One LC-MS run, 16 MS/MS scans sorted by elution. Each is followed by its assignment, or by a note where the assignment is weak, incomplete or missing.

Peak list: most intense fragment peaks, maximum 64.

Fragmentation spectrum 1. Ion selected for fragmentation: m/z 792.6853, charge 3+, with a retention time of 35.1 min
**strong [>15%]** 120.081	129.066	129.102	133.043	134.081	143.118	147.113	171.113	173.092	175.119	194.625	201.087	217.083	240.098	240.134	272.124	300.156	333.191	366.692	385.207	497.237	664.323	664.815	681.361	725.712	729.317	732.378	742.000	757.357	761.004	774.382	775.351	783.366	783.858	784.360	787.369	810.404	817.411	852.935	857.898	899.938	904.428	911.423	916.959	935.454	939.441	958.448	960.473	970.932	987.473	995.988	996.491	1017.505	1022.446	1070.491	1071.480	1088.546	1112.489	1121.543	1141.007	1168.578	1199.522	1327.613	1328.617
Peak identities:
147.113	y1
333.191	y2
732.378	y6
366.692	y6^2
904.428	y8
1017.505	y9
217.083	b2
783.366	b8
911.423	b9
1199.522	b11
1022.446	b19^2
129.102	y1-H2O
1071.480	y19-H2O^2
133.043	immonium C(cam)
Putative peptide: TDTSGHALQC(cam)QC(cam)LGN(deam)GRGEWK [high]
Mods: carbamidomethylation on C10, carbamidomethylation on C12 and deamidation on N15 | Precursor mass error: -1.8 ppm

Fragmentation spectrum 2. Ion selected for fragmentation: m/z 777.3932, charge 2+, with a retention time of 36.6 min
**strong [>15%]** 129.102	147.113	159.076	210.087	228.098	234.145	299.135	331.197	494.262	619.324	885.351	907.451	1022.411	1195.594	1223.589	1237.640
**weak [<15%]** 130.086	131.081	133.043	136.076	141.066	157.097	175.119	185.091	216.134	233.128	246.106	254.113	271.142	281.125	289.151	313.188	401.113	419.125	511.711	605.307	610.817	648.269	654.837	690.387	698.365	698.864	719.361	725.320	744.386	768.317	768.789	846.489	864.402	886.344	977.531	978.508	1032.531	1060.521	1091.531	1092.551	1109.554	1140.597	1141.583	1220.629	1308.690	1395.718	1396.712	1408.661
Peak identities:
147.113	y1
234.145	y2
331.197	y3
494.262	y4
690.387	y6
846.489	y7
977.531	y8
1140.597	y9
1237.640	y10
619.324	y10^2
1308.690	y11
654.837	y11^2
1395.718	y12
698.365	y12^2
159.076	b2
246.106	b3
864.402	b8
1060.521	b10
1223.589	b11
129.102	y1-H2O
130.086	y1-NH3
216.134	y2-H2O
313.188	y3-H2O
1220.629	y10-NH3
610.817	y10-NH3^2
141.066	b2-H2O
228.098	b3-H2O
299.135	b4-H2O
131.081	a2
1032.531	a10
1195.594	a11
157.097	internal PS-CO
185.091	internal PS
744.386	internal PYMRPV
136.076	immonium Y
698.864	y12^2 isotope
1396.712	y12 isotope
Putative peptide: GTSAPYMRPVYPSK [very high]
Mods: none | Precursor mass error: +0.7 ppm | Peptide ends: one end was not made by the enzyme

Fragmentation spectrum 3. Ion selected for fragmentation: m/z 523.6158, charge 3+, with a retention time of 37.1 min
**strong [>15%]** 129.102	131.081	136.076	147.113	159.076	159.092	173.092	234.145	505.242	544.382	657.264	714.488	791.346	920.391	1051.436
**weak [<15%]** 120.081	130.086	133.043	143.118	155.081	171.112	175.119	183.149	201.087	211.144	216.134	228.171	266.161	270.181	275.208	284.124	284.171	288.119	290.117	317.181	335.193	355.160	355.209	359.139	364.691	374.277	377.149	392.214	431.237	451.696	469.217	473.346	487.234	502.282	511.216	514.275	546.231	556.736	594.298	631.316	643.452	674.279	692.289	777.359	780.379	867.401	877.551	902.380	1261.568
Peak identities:
147.113	y1
275.208	y2
374.277	y3
473.346	y4
544.382	y5
643.452	y6
714.488	y7
877.551	y8
155.081	b2
284.124	b3
355.160	b4
692.289	b7
129.102	y1-H2O
130.086	y1-NH3
511.216	b6-H2O
674.279	b7-H2O
270.181	internal VAV
288.119	internal EAS
136.076	immonium Y
Putative peptide: PGEASSYYAVAVVKK [very high]
Mods: none | Precursor mass error: +0.6 ppm | Peptide ends: one end was not made by the enzyme

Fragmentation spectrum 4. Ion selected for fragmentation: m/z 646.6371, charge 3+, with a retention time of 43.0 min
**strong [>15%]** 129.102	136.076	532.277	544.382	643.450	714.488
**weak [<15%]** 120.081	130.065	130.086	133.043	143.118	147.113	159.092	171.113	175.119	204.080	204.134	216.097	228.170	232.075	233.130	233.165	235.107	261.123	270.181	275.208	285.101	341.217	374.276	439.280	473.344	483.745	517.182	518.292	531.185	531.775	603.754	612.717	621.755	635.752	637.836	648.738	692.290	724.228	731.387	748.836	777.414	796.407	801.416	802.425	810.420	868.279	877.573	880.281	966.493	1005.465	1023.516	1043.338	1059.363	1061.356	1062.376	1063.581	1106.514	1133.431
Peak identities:
147.113	y1
275.208	y2
374.276	y3
473.344	y4
544.382	y5
643.450	y6
714.488	y7
439.280	y8^2
232.075	b2
724.228	b7
1061.356	b10
129.102	y1-H2O
130.086	y1-NH3
880.281	b9-H2O
1043.338	b10-H2O
133.043	a1
204.080	a2
143.118	internal AV-CO
171.113	internal AV
228.170	internal VK
235.107	internal YA
270.181	internal VAV
341.217	internal AVAV
136.076	immonium Y
Putative peptide: C(cam)ANPGEASSYYAVAVVKK and an aluminium ion in place of three protons (+23.958 Da), position not fixed by the fragments [high]

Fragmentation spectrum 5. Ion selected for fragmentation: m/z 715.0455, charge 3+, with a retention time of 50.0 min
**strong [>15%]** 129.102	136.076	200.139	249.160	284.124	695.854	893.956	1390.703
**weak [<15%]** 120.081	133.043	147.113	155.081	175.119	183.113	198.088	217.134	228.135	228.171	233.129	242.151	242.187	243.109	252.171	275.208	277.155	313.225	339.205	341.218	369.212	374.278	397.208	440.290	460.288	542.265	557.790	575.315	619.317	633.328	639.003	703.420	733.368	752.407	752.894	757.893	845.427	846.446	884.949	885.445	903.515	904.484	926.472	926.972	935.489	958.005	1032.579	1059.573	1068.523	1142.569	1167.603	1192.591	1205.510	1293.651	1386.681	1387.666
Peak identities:
175.119	y1
460.288	y4
575.315	y5
703.420	y6
903.515	y8
1032.579	y9
1192.591	y10
1293.651	y11
1390.703	y12
695.854	y12^2
752.407	y13^2
845.427	y15^2
893.956	y16^2
958.005	y17^2
639.003	y17^3
228.135	b2
884.949	y16-H2O^2
885.445	y16-NH3^2
339.205	b3-NH3
200.139	a2
284.124	internal PGE
397.208	internal PGEL
133.043	immonium C(cam)
Putative peptide: NLKPGELPTC(cam)ESLKDTIAR at M+1 [very high]
Mods: carbamidomethylation on C10

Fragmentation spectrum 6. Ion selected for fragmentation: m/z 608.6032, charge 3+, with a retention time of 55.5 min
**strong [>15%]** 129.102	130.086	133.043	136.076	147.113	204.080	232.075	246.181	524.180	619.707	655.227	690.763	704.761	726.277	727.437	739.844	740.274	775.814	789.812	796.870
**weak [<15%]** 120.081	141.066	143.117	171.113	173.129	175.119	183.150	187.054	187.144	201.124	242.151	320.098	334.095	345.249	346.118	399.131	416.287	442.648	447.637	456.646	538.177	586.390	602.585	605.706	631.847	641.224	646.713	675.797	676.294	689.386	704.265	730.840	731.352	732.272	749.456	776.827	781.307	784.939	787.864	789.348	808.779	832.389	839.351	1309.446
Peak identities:
147.113	y1
246.181	y2
345.249	y3
173.129	y3^2
416.287	y4
586.390	y6
749.456	y7
739.844	y14^2
796.870	y15^2
832.389	y16^2
232.075	b2
346.118	b3
1309.446	b12
129.102	y1-H2O
130.086	y1-NH3
730.840	y14-H2O^2
787.864	y15-H2O^2
133.043	a1
204.080	a2
242.151	internal AVA
136.076	immonium Y
Putative peptide: C(cam)ANPGEASSYYAVAVVK plus a calcium ion in place of two protons (+37.947 Da), site not determined [high]

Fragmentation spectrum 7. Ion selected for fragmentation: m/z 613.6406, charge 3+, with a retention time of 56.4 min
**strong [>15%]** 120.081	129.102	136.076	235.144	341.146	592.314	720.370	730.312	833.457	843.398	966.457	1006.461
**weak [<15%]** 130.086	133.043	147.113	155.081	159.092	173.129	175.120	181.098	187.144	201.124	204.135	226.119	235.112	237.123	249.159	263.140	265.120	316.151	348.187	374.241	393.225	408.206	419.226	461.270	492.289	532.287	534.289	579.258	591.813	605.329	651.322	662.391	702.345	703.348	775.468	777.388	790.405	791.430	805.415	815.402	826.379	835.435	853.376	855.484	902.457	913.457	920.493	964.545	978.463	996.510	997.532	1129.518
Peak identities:
147.113	y1
461.270	y4
592.314	y5
720.370	y6
833.457	y7
996.510	y8
805.415	y13^2
730.312	b6
843.398	b7
1006.461	b8
129.102	y1-H2O
130.086	y1-NH3
703.348	y6-NH3
826.379	b7-NH3
815.402	a7
978.463	a8
136.076	immonium Y
Putative peptide: DNSRQ(deam)QLYLQMNSLK [low]; else DNSRQQ(deam)LYLQMNSLK [low]; else DN(deam)SRQQLYLQMNSLK [very low]
The fragments leave the site open.

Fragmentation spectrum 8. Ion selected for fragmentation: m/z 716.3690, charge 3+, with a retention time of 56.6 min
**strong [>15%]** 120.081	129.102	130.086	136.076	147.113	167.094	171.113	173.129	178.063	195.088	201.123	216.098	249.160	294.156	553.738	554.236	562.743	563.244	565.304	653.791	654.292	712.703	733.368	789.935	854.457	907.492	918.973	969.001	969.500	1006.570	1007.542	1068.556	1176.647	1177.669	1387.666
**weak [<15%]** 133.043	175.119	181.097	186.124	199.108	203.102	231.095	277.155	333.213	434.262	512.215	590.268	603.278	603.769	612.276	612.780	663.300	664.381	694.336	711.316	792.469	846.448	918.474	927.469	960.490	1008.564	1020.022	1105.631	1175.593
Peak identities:
175.119	y1
733.368	y6
846.448	y7
960.490	y8
1175.593	y11
1387.666	y13
694.336	y13^2
277.155	b2
927.469	y17-NH3^2
1068.556	b10-H2O
249.160	a2
216.098	internal GGT
136.076	immonium Y
Putative peptide: YIQNIKPN(deam)GGTNINEALMR [high]
Mods: deamidation on N8 | Precursor mass error: +0.5 ppm

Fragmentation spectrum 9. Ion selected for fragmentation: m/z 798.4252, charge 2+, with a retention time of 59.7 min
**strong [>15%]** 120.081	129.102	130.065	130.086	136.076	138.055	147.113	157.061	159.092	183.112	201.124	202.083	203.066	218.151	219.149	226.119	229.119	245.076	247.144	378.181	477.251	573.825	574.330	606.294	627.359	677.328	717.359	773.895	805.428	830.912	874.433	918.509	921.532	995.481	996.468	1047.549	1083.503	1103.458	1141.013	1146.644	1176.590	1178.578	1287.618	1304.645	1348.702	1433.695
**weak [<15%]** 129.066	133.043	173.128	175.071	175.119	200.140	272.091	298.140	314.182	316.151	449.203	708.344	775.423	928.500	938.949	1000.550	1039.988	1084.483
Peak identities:
147.113	y1
574.330	y4
921.532	y7
1146.644	y9
573.825	y9^2
1348.702	y11
247.144	b2
449.203	b4
129.102	y1-H2O
130.086	y1-NH3
219.149	a2
775.423	internal PHIQWL
120.081	immonium F
159.092	immonium W
Putative peptide: VFSDPQPHIQWLK at M+1 [moderate]

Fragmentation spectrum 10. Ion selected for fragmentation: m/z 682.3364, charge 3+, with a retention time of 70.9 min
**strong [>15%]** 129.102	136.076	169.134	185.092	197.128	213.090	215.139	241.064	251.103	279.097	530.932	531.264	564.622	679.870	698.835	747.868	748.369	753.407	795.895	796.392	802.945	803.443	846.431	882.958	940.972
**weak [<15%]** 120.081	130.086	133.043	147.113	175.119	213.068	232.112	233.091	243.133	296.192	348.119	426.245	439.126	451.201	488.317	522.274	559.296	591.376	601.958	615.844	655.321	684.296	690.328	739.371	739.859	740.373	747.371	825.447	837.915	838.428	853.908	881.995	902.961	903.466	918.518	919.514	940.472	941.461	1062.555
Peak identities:
175.119	y1
591.376	y4
296.192	y4^2
655.321	y10^2
698.835	y11^2
748.369	y12^2
846.431	y14^2
564.622	y14^3
241.064	b2
451.201	b4
690.328	y11-NH3^2
739.371	y12-H2O^2
739.859	y12-NH3^2
837.915	y14-NH3^2
213.068	a2
120.081	immonium F
133.043	immonium C(cam)
Putative peptide: C(pyrocam)PIPVVSGKEC(cam)EDIFRR [moderate]

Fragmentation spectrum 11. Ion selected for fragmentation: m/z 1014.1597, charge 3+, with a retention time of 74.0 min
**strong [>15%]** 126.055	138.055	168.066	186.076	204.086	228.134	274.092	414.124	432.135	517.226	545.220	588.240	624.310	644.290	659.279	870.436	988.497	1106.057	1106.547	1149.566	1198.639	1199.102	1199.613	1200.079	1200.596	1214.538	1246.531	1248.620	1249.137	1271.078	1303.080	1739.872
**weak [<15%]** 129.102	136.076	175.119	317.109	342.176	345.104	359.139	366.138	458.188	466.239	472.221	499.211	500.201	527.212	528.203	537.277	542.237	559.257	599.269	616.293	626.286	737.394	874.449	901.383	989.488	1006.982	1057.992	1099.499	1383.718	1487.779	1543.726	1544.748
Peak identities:
175.119	y1
466.239	y3
537.277	y4
624.310	y5
737.394	y6
874.449	y7
988.497	y8
1198.639	y10
1383.718	y12
1543.726	y13
1739.872	y15
870.436	y15^2
1006.982	y17^2
1106.057	y19^2
1149.566	y20^2
1199.102	y21^2
1248.620	y22^2
317.109	b3
432.135	b4
545.220	b5
644.290	b6
414.124	b4-H2O
527.212	b5-H2O
528.203	b5-NH3
626.286	b6-H2O
1200.079	b22-H2O^2
517.226	a5
616.293	a6
345.104	internal N(deam)ND
359.139	internal PTC(cam)
458.188	internal N(deam)NDI
472.221	internal PTC(cam)L
542.237	internal PVC(cam)GQ
136.076	immonium Y
Putative peptide: SN(deam)NDIVVSPTC(cam)LPVC(cam)GQPINHISAYQR [low]; else SNN(deam)DIVVSPTC(cam)LPVC(cam)GQPINHISAYQR [low]
The fragments leave the site open.

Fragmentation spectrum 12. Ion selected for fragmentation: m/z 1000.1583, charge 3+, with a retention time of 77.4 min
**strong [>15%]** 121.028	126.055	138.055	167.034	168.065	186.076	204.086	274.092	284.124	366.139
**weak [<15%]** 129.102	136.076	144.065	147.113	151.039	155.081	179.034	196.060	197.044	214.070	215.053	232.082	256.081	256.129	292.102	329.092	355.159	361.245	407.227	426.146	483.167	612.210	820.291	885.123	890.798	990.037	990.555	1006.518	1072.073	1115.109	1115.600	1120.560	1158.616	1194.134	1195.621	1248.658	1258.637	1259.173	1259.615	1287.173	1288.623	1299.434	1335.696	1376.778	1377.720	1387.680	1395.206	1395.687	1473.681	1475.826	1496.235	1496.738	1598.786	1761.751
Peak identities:
147.113	y1
361.245	y3
1006.518	y9
1120.560	y10
1248.658	y11
1475.826	y13
1115.109	y20^2
1158.616	y21^2
1194.134	y22^2
1287.173	y24^2
1335.696	y25^2
890.798	y25^3
329.092	b3
426.146	b4
483.167	b5
612.210	b6
129.102	y1-H2O
136.076	immonium Y
Putative peptide: C(cam)AN(-nh3)PGEASSYYAVAVVKKNSGVTWDTLK [moderate]

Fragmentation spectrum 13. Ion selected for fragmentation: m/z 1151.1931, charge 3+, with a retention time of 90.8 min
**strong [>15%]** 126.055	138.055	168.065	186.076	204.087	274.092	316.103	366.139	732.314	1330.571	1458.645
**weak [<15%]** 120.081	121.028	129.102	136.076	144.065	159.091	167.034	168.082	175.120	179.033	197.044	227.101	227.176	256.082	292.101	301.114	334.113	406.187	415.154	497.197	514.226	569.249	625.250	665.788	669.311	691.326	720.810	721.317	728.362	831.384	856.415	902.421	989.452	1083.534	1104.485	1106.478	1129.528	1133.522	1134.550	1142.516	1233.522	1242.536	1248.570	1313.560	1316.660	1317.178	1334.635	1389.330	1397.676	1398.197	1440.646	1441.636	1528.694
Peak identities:
175.120	y1
406.187	y3
569.249	y4
732.314	y5
831.384	y6
902.421	y7
989.452	y8
1104.485	y9
1233.522	y10
1330.571	y11
665.788	y11^2
1458.645	y12
691.326	b6
1313.560	y11-NH3
720.810	y12-H2O^2
721.317	y12-NH3^2
1248.570	b12-H2O
301.114	internal N(deam)GQ
415.154	internal N(deam)GQN
120.081	immonium F
136.076	immonium Y
Putative peptide: FSIDLDSSSNTVTLN(deam)GQNVQPEDSAVYYC(cam)AR [moderate]; else FSIDLDSSSNTVTLNGQN(deam)VQPEDSAVYYC(cam)AR [very low]

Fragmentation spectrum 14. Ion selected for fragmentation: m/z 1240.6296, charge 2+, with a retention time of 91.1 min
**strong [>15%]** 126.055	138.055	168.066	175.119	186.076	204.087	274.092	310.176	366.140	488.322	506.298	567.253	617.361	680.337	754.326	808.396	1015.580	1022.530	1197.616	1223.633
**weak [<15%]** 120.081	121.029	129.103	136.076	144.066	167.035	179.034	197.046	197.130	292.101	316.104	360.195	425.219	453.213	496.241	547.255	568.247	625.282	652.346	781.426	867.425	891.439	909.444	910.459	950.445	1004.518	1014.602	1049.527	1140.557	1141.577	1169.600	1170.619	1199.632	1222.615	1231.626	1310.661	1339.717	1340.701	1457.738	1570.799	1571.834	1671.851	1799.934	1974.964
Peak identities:
310.176	y2
506.298	y4
781.426	y6
910.459	y7
1140.557	y9
1310.661	y11
1457.738	y12
1570.799	y13
1671.851	y14
1799.934	y15
453.213	b4
567.253	b5
680.337	b6
808.396	b7
909.444	b8
1022.530	b9
1169.600	b10
1339.717	b12
129.103	y1-H2O
891.439	b8-H2O
1004.518	b9-H2O
1222.615	b11-H2O
652.346	a6
1231.626	precursor-NH3^2
360.195	internal PVY
120.081	immonium F
136.076	immonium Y
Putative peptide: LSDHNIQTIFAVTEEFQPVYK at M+1 [very high]
Mods: none

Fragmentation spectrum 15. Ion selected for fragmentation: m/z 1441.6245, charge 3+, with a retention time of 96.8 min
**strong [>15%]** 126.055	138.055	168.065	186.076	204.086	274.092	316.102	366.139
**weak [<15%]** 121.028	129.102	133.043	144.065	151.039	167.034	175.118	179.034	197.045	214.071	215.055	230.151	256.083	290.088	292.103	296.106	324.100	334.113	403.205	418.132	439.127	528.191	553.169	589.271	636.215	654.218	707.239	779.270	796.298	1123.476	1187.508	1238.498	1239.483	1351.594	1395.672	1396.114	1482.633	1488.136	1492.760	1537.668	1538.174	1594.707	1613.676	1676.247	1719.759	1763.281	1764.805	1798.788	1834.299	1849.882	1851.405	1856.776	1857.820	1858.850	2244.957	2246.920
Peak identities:
175.118	y1
403.205	y4
589.271	y6
1123.476	y10
1238.498	y11
1351.594	y12
1482.633	y13
1613.676	y14
1856.776	y16
1187.508	y20^2
1538.174	y26^2
1594.707	y27^2
1676.247	y28^2
1719.759	y29^2
1763.281	y30^2
1798.788	y31^2
1834.299	y32^2
324.100	b2
439.127	b3
553.169	b4
654.218	b5
796.298	b7
636.215	b5-H2O
707.239	b6-H2O
779.270	b7-NH3
133.043	a1
296.106	a2
Putative peptide: C(cam)YDNTAASSYIVGETWEKPYQ(deam)GWMMLDC(cam)TC(cam)LGEGNGR at M+2 [high]
Mods: carbamidomethylation on C1, deamidation on Q21, carbamidomethylation on C28 and carbamidomethylation on C30

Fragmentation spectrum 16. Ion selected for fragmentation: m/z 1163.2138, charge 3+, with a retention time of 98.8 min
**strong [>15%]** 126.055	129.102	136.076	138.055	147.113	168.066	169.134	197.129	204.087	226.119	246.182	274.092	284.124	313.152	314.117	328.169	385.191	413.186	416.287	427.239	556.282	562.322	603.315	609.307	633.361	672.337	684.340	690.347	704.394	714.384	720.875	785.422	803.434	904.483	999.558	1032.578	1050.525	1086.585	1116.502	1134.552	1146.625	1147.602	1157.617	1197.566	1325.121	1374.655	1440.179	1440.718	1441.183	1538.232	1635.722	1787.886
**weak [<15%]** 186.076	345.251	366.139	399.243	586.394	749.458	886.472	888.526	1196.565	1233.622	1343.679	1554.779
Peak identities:
147.113	y1
246.182	y2
345.251	y3
416.287	y4
586.394	y6
749.458	y7
999.558	y9
1086.585	y10
1157.617	y11
1343.679	y13
672.337	y13^2
1440.718	y14
720.875	y14^2
1554.779	y15
1196.565	y22^2
1325.121	y24^2
1374.655	y25^2
1440.179	y26^2
1538.232	y28^2
314.117	b3
413.186	b4
609.307	b6
129.102	y1-H2O
385.191	a4
284.124	internal PGE
328.169	internal PVM
427.239	internal VPVM
556.282	internal PVMVE
684.340	internal PVMVEQ
136.076	immonium Y
Putative peptide: C(pyrocam)GLVPVMVEQYDEAKC(cam)ANPGEASSYYAVAVVK [moderate]

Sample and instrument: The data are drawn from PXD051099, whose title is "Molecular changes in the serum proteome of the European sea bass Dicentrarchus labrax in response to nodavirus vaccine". Biological source: Dicentrarchus labrax. Conditions of this sample: material: blood serum. Protease: trypsin. These spectra were measured on Orbitrap Exploris 480.